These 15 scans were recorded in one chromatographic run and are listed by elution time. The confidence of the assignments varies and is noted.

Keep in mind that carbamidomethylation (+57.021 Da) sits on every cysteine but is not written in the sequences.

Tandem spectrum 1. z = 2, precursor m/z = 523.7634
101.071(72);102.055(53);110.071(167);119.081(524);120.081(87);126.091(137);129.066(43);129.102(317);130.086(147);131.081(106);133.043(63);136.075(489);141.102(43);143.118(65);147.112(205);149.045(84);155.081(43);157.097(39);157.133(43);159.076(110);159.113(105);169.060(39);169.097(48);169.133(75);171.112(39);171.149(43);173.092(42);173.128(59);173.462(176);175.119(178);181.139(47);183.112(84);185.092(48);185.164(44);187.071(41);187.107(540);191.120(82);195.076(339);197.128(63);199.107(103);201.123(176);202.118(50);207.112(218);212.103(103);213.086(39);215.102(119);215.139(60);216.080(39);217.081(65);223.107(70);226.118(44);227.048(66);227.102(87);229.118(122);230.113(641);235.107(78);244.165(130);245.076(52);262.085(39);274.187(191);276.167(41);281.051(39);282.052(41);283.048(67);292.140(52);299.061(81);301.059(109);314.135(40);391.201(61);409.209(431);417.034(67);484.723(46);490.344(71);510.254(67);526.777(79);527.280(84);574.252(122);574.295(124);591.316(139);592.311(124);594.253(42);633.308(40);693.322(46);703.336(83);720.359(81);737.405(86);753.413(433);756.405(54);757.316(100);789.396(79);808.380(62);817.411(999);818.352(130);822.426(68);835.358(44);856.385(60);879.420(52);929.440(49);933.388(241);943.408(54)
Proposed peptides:
1. TQPESLM(+15.99)PK (99%)
Formula: C44H75N11O16S
Precursor error: +0.8 ppm
Intensity explained: 35%
Backbone bonds with an ion: 6 of 8
Stretches of unproven order: T1-Q2, S5-L6
Peak annotations:
147.11 y1
244.17 y2
391.20 y3
591.32 y5
720.36 y6
817.41 y7
409.21 y7²⁺
230.11 b2
129.10 y1-H2O
130.09 y1-NH3
574.30 y5-NH3
703.34 y6-NH3
753.41 y7-CH4SO
212.10 b2-H2O
213.09 b2-NH3
202.12 a2
314.14 int PES
574.25 int PESLM(+15.99)
101.07 Imm-Q
102.06 Imm-E

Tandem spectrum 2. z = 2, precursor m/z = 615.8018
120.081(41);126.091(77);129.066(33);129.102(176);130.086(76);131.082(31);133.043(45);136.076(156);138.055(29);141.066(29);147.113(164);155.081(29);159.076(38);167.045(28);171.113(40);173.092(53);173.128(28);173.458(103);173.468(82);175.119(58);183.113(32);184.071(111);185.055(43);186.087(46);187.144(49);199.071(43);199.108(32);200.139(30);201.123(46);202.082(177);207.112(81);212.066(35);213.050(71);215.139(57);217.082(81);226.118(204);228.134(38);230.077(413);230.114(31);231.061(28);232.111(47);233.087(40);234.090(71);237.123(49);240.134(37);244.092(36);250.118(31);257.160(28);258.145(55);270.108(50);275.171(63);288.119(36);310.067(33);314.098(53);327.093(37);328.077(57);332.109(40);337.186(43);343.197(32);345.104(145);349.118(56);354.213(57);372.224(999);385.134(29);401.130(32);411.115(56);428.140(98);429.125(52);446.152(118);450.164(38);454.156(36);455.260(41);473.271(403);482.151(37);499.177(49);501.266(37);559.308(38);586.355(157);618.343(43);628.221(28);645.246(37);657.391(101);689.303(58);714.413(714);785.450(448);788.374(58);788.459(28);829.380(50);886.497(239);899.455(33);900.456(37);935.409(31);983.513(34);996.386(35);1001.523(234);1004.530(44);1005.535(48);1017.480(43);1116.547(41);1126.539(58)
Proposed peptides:
1. NDDTAGAITPQK (99%)
Formula: C50H83N15O21
Precursor error: +0.2 ppm
Intensity explained: 72%
Backbone bonds with an ion: 11 of 11
Stretches of unproven order: none
Peak annotations:
147.11 y1
275.17 y2
372.22 y3
473.27 y4
586.36 y5
657.39 y6
714.41 y7
785.45 y8
886.50 y9
1001.52 y10
501.27 y10²⁺
1116.55 y11
230.08 b2
345.10 b3
446.15 b4
645.25 b7
129.10 y1-H2O
130.09 y1-NH3
257.16 y2-H2O
258.15 y2-NH3
354.21 y3-H2O
455.26 y4-H2O
983.51 y10-H2O
212.07 b2-H2O
213.05 b2-NH3
327.09 b3-H2O
328.08 b3-NH3
428.14 b4-H2O
429.13 b4-NH3
499.18 b5-H2O
628.22 b7-NH3
202.08 a2
129.07 int AG
155.08 int TA-H2O
171.11 int TP-CO
173.09 int TA
187.14 int IT-CO
199.07 int DT-H2O
199.11 int TP
215.14 int IT
217.08 int DT
226.12 int PQ
230.11 int TAG
231.06 int DD
270.11 int DTA-H2O
288.12 int DTA
314.10 int DDT-H2O
332.11 int DDT
343.20 int GAIT

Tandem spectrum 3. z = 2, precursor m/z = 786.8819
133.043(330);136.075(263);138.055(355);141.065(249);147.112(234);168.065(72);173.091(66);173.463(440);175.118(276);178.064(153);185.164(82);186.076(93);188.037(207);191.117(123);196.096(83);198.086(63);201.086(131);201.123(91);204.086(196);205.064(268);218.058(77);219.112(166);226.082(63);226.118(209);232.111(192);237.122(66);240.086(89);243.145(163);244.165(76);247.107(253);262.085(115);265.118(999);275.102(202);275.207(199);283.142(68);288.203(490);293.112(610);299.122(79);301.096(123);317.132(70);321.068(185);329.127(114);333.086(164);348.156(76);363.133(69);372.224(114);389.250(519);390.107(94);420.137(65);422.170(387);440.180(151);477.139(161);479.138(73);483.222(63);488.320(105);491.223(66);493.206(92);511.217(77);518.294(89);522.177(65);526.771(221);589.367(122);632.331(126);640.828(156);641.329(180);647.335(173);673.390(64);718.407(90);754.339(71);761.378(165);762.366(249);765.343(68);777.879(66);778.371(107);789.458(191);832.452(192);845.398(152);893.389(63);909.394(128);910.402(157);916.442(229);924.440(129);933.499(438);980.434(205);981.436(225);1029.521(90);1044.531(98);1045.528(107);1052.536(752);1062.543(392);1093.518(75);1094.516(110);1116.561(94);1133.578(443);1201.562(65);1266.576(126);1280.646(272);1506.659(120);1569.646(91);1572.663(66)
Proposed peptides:
1. EYFAETNETVNKK (99%)
Formula: C69H105N17O25
Precursor error: +1.6 ppm
Intensity explained: 39%
Backbone bonds with an ion: 11 of 12
Stretches of unproven order: E1-Y2
Peak annotations:
147.11 y1
275.21 y2
389.25 y3
488.32 y4
589.37 y5
718.41 y6
832.45 y7
933.50 y8
1062.54 y9
1133.58 y10
1280.65 y11
640.83 y11²⁺
293.11 b2
440.18 b3
511.22 b4
372.22 y3-NH3
1044.53 y9-H2O
1116.56 y10-NH3
275.10 b2-H2O
422.17 b3-H2O
493.21 b4-H2O
265.12 a2
483.22 a4
777.88 prec-H2O²⁺
778.37 prec-NH3²⁺
348.16 int FAE
136.08 Imm-Y
641.33 y11²⁺+i
1045.53 y9-H2O+i

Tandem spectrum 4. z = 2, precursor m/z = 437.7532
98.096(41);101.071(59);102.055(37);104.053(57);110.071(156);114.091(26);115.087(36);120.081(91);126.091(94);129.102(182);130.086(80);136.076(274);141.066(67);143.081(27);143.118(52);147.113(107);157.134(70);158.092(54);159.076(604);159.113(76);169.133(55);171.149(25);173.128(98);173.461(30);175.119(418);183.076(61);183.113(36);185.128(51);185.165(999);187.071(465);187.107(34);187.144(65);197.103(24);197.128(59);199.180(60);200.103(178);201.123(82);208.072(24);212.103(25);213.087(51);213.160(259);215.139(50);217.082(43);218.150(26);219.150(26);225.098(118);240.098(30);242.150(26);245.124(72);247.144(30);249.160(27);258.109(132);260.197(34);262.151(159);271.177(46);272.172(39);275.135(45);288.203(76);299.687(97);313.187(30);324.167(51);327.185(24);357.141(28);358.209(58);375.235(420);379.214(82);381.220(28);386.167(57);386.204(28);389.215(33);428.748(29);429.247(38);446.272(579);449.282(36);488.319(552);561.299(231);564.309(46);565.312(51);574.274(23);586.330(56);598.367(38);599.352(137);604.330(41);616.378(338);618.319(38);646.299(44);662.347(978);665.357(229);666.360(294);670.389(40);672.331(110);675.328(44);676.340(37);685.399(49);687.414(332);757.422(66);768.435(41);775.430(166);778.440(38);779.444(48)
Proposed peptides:
1. VLTDASIR (99%)
Formula: C37H67N11O13
Precursor error: -0.2 ppm
Intensity explained: 37%
Backbone bonds with an ion: 7 of 7
Stretches of unproven order: none
Peak annotations:
175.12 y1
288.20 y2
375.24 y3
446.27 y4
561.30 y5
662.35 y6
775.43 y7
213.16 b2
158.09 y1-NH3
271.18 y2-NH3
358.21 y3-NH3
757.42 y7-H2O
379.21 y7-H2O²⁺
185.17 a2
428.75 prec-H2O²⁺

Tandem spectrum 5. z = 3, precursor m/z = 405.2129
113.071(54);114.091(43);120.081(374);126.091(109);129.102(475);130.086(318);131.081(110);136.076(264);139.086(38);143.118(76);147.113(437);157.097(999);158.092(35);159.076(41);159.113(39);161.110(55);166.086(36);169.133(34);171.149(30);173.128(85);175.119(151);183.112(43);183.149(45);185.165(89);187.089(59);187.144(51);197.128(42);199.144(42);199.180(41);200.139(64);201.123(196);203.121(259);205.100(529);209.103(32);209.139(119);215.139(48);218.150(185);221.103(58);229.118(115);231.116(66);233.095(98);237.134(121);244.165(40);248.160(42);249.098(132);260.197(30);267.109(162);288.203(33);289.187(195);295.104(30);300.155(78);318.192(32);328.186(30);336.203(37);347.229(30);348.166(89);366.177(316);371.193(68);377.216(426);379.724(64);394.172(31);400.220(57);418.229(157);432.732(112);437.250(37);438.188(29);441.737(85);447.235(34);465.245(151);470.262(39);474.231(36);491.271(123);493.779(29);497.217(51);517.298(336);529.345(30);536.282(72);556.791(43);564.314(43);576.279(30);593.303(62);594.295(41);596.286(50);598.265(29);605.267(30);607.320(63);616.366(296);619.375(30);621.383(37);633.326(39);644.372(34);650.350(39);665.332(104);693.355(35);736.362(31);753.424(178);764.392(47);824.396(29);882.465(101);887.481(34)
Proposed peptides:
1. TMVEHVVEAAK (99%)
Formula: C52H88N14O17S
Precursor error: -0.3 ppm
Intensity explained: 49%
Backbone bonds with an ion: 10 of 10
Stretches of unproven order: none
Peak annotations:
147.11 y1
218.15 y2
289.19 y3
418.23 y4
517.30 y5
616.37 y6
753.42 y7
377.22 y7²⁺
882.47 y8
441.74 y8²⁺
491.27 y9²⁺
556.79 y10²⁺
233.10 b2
598.27 b5
129.10 y1-H2O
130.09 y1-NH3
200.14 y2-H2O
201.12 y2-NH3
400.22 y4-H2O
432.73 y8-H2O²⁺
205.10 a2
607.32 prec²⁺
300.16 int VEA
328.19 int VVE
336.20 int HVV
348.17 int VEH-H2O
366.18 int VEH
371.19 int VEAA
465.25 int VEHV
497.22 int MVEH

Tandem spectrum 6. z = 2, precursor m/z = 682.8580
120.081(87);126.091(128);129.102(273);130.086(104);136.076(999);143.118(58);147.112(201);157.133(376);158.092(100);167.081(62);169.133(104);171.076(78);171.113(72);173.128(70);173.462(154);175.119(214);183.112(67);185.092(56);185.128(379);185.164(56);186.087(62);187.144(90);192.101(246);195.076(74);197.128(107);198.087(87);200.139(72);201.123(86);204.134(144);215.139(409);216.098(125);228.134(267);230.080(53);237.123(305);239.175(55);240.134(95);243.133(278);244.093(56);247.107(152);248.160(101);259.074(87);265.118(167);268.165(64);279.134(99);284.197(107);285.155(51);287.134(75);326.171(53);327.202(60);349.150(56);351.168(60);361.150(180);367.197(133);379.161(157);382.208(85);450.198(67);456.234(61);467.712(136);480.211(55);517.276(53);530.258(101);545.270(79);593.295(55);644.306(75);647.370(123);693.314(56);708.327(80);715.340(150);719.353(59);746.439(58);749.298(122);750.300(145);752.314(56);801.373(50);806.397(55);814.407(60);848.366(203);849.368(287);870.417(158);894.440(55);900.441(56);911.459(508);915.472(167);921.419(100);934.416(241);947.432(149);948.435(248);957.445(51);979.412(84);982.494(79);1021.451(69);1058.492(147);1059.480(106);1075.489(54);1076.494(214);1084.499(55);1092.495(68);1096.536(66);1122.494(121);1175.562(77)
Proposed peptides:
1. IAADTM(+15.99)VGGATLTK (90%)
Formula: C57H101N15O21S
Precursor error: -0.2 ppm
Intensity explained: 12%
Backbone bonds with an ion: 5 of 13
Stretches of unproven order: I1-A2, A3-M6, G8-L12
Peak annotations:
147.11 y1
248.16 y2
647.37 y7
746.44 y8
185.13 b2
129.10 y1-H2O
130.09 y1-NH3
157.13 a2

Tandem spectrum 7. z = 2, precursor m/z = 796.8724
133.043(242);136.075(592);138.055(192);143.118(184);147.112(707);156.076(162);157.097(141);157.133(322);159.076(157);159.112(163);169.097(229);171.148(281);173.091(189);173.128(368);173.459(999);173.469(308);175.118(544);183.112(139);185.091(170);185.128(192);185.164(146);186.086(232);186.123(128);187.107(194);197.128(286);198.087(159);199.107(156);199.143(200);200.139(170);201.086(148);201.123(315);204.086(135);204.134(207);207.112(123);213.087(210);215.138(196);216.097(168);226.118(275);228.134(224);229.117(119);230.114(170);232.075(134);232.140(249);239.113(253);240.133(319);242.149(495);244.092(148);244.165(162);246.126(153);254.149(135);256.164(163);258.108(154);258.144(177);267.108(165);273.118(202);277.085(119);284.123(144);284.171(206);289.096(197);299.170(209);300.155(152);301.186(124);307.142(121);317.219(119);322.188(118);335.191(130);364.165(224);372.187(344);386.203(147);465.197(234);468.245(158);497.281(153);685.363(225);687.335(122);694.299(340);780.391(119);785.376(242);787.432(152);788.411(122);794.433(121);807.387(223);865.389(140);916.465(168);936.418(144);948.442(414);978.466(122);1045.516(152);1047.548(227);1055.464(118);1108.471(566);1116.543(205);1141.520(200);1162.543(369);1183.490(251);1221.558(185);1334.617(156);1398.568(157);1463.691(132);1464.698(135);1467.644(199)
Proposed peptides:
1. VSANICYSDDLAHK (99%)
Formula: C67H105N19O24S
Precursor error: +0.1 ppm
Intensity explained: 26%
Backbone bonds with an ion: 8 of 13
Stretches of unproven order: V1-S2, S8-A12
Peak annotations:
147.11 y1
284.17 y2
785.38 y7
948.44 y8
1108.47 y9
1221.56 y10
187.11 b2
258.14 b3
372.19 b4
169.10 b2-H2O
240.13 b3-H2O
468.25 b5-NH3
159.11 a2
273.12 int SAN
299.17 int ANI
300.16 int DLA
322.19 int LAH
386.20 int SANI
133.04 Imm-C(cam)
136.08 Imm-Y

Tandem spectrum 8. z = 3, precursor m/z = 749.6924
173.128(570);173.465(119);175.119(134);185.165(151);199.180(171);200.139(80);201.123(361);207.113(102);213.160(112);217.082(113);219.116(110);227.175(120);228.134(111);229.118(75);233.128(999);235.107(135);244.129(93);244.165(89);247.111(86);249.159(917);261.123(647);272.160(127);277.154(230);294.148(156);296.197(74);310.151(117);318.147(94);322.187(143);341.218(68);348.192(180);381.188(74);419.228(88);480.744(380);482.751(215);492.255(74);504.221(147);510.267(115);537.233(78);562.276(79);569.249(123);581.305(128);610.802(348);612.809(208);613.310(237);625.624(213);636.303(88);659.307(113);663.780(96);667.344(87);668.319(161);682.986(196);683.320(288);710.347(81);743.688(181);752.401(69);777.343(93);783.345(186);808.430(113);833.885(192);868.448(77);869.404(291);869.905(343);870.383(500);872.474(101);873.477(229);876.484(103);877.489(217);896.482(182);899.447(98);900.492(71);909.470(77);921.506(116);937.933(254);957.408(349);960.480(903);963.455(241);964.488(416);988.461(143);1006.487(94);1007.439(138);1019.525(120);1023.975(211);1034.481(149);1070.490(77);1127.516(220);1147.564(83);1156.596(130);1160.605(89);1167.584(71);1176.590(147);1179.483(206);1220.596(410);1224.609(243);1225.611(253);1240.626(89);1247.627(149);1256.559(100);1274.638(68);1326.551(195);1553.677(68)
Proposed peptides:
1. TVATHALNIFGDHSDVYACR (99%)
Formula: C97H147N29O31S
Precursor error: +0.7 ppm
Intensity explained: 34%
Backbone bonds with an ion: 15 of 19
Stretches of unproven order: T1-V2, G11-D12, Y17-C19
Peak annotations:
175.12 y1
569.25 y4
668.32 y5
783.35 y6
870.38 y7
1007.44 y8
504.22 y8²⁺
1179.48 y10
1326.55 y11
663.78 y11²⁺
1553.68 y13
777.34 y13²⁺
833.89 y14²⁺
869.40 y15²⁺
937.93 y16²⁺
988.46 y17²⁺
659.31 y17³⁺
1023.98 y18²⁺
682.99 y18³⁺
201.12 b2
272.16 b3
510.27 b5
581.31 b6
808.43 b8
921.51 b9
1240.63 b12
492.26 b5-H2O
173.13 a2
244.17 a3
743.69 prec-H2O³⁺
310.15 int ATH
322.19 int HAL
341.22 int LNI
381.19 int ATHA
683.32 y18³⁺+i
869.91 y15²⁺+i
Probably co-isolated: YIPYPNLVQDM(+15.99)K (2+), giving b2 277.15, y2 294.15, y4 537.23, y5 636.30, y8 960.48, y10 1220.60

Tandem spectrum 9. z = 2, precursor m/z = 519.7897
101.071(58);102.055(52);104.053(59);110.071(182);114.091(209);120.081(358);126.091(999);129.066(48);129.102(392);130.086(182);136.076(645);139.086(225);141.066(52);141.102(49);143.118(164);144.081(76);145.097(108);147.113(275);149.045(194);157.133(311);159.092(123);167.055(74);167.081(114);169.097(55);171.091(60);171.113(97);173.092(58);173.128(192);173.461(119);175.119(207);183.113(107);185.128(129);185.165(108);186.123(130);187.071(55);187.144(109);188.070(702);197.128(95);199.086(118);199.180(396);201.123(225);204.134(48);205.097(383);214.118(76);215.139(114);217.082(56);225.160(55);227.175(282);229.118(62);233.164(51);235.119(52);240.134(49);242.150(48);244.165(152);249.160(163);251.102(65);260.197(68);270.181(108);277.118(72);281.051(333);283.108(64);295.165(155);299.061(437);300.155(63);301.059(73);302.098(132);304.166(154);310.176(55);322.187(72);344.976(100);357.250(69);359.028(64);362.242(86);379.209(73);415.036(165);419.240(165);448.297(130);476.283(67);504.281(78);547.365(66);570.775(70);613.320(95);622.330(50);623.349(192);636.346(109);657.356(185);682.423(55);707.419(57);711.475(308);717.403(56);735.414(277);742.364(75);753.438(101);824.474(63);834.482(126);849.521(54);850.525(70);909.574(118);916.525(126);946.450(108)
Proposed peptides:
1. GFVLDKGFR (90%)
Formula: C49H75N13O12
Precursor error: -0.9 ppm
Intensity explained: 12%
Backbone bonds with an ion: 6 of 8
Stretches of unproven order: G1-F2, D5-K6
Peak annotations:
175.12 y1
322.19 y2
379.21 y3
622.33 y5
735.41 y6
834.48 y7
205.10 b2
304.17 b3
120.08 Imm-F

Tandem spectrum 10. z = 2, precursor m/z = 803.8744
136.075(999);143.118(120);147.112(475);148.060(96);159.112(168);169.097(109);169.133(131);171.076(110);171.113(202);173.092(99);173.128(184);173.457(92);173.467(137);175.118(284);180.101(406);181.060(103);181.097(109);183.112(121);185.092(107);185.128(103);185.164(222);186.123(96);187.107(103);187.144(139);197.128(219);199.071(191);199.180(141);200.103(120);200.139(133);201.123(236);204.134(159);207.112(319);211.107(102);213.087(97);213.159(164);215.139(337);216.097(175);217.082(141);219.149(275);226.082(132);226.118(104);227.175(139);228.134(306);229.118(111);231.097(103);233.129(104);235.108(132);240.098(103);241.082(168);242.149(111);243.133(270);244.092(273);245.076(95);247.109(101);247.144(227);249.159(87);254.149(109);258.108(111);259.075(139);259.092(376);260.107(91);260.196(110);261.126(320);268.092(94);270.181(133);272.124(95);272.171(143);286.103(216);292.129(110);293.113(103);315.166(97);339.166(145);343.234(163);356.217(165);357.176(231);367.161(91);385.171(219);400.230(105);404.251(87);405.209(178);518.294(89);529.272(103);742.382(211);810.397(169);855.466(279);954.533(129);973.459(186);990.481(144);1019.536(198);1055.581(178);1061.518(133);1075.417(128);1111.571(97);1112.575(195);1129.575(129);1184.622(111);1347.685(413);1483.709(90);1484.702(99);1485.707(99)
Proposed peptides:
1. YADGNLYYEISNGK (99%)
Formula: C72H103N17O25
Precursor error: +2.0 ppm
Intensity explained: 17%
Backbone bonds with an ion: 7 of 13
Stretches of unproven order: Y1-A2, D3-L6, Y8-E9, S11-N12
Peak annotations:
147.11 y1
204.13 y2
405.21 y4
518.29 y5
810.40 y7
973.46 y8
235.11 b2
186.12 y2-H2O
187.11 y2-NH3
207.11 a2
136.08 Imm-Y

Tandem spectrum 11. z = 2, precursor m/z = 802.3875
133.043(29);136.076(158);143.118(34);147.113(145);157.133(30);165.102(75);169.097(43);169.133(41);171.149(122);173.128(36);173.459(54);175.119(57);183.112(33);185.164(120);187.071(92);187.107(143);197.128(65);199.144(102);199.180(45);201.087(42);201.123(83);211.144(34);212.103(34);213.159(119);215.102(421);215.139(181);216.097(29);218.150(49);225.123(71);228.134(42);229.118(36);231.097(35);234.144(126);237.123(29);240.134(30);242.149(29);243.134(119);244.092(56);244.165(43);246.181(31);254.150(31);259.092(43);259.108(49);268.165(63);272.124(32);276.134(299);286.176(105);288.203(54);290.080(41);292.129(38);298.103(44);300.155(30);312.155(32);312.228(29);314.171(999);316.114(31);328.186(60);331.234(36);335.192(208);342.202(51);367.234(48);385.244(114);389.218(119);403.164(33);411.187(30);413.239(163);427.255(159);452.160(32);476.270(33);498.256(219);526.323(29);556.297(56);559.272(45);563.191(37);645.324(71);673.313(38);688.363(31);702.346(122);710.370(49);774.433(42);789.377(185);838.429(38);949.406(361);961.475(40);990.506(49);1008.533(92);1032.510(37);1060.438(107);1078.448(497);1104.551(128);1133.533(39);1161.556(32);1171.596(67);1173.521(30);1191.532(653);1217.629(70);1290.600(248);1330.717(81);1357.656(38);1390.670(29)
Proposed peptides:
1. VDVVLECSGFYTSK (99%)
Formula: C71H110N16O24S
Precursor error: +0.3 ppm
Intensity explained: 66%
Backbone bonds with an ion: 12 of 13
Stretches of unproven order: V1-D2
Peak annotations:
147.11 y1
234.14 y2
335.19 y3
498.26 y4
645.32 y5
702.35 y6
789.38 y7
949.41 y8
1078.45 y9
1191.53 y10
1290.60 y11
215.10 b2
314.17 b3
413.24 b4
526.32 b5
1060.44 y9-H2O
1173.52 y10-H2O
187.11 a2
286.18 a3
385.24 a4
171.15 int VV-CO
185.16 int VL-CO
199.14 int VV
213.16 int VL
215.14 int LE-CO
225.12 int LE-H2O
243.13 int LE
290.08 int EC
292.13 int SGF
312.23 int VVL
342.20 int VLE
403.16 int LEC
427.26 int DVVL
452.16 int CSGF
133.04 Imm-C(cam)
136.08 Imm-Y

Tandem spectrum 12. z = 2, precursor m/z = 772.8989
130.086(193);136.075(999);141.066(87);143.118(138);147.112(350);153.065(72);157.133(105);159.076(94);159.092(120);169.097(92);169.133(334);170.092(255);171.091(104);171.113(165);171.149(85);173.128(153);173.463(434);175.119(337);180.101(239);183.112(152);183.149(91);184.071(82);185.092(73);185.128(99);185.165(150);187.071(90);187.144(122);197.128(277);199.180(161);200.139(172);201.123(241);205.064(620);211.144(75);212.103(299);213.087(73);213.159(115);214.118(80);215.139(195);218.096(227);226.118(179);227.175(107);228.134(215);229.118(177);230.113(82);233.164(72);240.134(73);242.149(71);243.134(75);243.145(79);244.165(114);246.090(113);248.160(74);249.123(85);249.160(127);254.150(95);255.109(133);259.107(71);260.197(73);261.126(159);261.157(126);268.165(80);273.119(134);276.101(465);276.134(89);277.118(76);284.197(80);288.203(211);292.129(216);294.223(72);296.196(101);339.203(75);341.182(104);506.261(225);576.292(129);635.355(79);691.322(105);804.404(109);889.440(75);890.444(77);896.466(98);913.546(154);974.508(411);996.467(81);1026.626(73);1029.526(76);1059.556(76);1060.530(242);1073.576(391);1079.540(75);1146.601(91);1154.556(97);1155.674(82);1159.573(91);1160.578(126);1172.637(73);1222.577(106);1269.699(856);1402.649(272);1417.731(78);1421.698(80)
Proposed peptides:
1. M(+15.99)GAPVIGLVDCAGIR (98%)
Formula: C65H113N19O20S2
Precursor error: -1.2 ppm
Intensity explained: 25%
Backbone bonds with an ion: 8 of 14
Stretches of unproven order: M1-G2, I6-V9, C11-G13
Peak annotations:
175.12 y1
288.20 y2
576.29 y5
691.32 y6
1073.58 y10
1172.64 y11
1269.70 y12
635.36 y12²⁺
205.06 b2
276.10 b3
141.07 b2-CH4SO
212.10 b3-CH4SO
226.12 int GAP
242.15 int AGI
268.17 int APV
284.20 int IGL

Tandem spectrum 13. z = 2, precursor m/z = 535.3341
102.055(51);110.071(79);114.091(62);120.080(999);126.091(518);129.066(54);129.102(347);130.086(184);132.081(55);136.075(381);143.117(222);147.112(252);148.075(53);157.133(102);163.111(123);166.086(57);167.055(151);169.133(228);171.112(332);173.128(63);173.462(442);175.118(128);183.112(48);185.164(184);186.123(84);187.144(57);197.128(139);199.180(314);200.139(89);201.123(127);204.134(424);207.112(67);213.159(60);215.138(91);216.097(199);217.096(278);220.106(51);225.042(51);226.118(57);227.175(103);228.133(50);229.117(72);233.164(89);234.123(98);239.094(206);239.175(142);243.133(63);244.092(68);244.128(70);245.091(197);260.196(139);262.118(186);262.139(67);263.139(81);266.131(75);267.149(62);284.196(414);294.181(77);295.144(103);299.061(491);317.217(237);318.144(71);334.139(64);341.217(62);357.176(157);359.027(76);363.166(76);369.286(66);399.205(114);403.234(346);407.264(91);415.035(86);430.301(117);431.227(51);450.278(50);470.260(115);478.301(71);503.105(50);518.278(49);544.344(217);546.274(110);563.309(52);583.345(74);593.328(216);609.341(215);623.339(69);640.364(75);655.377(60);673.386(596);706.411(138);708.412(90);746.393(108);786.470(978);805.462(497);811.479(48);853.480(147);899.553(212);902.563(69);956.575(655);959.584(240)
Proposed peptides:
1. IAVELNILGK (65%)
2. IAVLENILGK (35%)
These differ by one swap of neighbours.
Peak annotations (best match):
147.11 y1
204.13 y2
317.22 y3
430.30 y4
544.34 y5
786.47 y7
956.58 y9
284.20 b3
640.36 b6
129.10 y1-H2O
130.09 y1-NH3
186.12 y2-H2O
623.34 b6-NH3
157.13 a2
341.22 int LNI
357.18 int ELN
470.26 int ELNI
102.06 Imm-E
Probably co-isolated: FNPVMAFIK (2+), giving y2 260.20, b2 262.12, y3 407.26, y4 478.30, y5 609.34, y6 708.41, y7 805.46

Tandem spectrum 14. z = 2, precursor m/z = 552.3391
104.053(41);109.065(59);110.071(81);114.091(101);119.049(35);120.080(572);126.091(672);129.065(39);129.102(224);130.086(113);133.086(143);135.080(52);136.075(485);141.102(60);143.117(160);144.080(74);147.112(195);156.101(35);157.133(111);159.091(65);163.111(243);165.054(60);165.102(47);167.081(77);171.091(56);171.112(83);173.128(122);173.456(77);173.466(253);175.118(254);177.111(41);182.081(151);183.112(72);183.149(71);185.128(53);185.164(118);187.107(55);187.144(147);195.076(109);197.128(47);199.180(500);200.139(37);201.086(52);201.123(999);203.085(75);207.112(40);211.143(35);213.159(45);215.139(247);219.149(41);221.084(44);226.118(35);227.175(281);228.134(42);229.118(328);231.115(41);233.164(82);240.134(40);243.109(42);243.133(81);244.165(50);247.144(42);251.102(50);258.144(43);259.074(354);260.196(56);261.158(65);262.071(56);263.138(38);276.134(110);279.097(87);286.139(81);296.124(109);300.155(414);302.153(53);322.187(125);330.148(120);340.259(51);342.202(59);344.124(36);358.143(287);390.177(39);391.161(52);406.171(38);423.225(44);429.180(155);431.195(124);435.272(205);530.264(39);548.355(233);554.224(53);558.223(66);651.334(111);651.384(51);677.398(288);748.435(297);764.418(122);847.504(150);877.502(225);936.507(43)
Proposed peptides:
1. LIIILDFEK (98%)
Formula: C54H90N10O14
Precursor error: -0.1 ppm
Intensity explained: 19%
Backbone bonds with an ion: 5 of 8
Stretches of unproven order: L5-D6, F7-E8
Peak annotations:
147.11 y1
423.23 y3
651.33 y5
764.42 y6
877.50 y7
227.18 b2
340.26 b3
129.10 y1-H2O
130.09 y1-NH3
258.14 y2-H2O
199.18 a2
120.08 Imm-F

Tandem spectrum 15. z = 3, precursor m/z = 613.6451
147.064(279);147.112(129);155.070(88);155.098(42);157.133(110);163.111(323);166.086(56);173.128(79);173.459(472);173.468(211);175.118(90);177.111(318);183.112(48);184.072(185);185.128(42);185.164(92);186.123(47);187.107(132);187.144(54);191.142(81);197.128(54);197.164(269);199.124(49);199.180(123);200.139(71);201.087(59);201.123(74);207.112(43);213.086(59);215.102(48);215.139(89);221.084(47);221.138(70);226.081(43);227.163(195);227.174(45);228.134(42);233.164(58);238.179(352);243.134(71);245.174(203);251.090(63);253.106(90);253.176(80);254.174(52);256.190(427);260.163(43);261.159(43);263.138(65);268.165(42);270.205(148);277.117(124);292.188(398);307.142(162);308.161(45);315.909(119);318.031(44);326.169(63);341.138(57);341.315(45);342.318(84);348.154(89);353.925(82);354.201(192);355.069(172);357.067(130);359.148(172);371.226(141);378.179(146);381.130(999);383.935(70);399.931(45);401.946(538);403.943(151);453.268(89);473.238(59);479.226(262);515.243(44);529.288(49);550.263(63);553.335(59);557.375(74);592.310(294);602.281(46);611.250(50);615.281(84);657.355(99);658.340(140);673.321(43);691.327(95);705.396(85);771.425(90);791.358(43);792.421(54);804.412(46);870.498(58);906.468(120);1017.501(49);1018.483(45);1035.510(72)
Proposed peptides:
1. ETLFEAIENSLLTACK (90%)
Formula: C80H131N19O28S
Precursor error: +0.2 ppm
Intensity explained: 15%
Backbone bonds with an ion: 10 of 15
Stretches of unproven order: E1-A6
Peak annotations:
147.11 y1
307.14 y2
378.18 y3
479.23 y4
592.31 y5
705.40 y6
792.42 y7
906.47 y8
1035.51 y9
691.33 b6
804.41 b7
1017.50 y9-H2O
1018.48 y9-NH3
213.09 b2-H2O
326.17 b3-H2O
473.24 b4-H2O
602.28 b5-H2O
673.32 b6-H2O

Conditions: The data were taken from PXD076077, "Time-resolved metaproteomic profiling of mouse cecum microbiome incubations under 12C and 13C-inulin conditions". Enzymatic digestion was performed using trypsin. Mass spectrometer Orbitrap Fusion, fragmentation HCD.